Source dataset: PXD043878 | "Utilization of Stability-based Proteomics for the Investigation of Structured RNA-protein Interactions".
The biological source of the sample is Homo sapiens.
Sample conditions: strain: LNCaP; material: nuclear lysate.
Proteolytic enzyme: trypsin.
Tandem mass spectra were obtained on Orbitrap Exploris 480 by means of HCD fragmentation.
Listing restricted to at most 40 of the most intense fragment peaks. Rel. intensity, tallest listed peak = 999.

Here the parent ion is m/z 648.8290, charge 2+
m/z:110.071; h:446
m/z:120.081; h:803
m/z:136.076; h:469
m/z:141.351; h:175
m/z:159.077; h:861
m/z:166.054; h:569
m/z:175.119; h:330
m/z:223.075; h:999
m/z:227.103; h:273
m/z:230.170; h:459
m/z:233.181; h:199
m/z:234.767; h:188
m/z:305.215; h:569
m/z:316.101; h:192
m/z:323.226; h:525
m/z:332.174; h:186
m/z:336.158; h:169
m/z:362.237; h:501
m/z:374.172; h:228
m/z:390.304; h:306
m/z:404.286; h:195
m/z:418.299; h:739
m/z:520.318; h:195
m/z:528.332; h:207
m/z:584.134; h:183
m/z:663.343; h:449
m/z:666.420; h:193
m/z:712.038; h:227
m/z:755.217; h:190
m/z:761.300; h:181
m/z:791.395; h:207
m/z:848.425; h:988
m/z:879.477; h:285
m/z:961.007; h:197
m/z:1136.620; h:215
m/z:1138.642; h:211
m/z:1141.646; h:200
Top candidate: (+304.21)-GWDQGLLGM(+15.99) [99%]
Elemental formula: C51[13C]7H90N12[15N]2O17S; Explained intensity: 41%; Backbone bonds with an ion: 7 of 8; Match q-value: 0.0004; Measured neutral mass: 1295.643 Da
Peak labels: 166.054 = y1, 223.075 = y2, 336.158 = y3, 362.237 = b1, 663.343 = b3, 791.395 = b4, 848.425 = b5, 159.077 = y2-CH4SO, 520.318 = a2, 305.215 = intact tag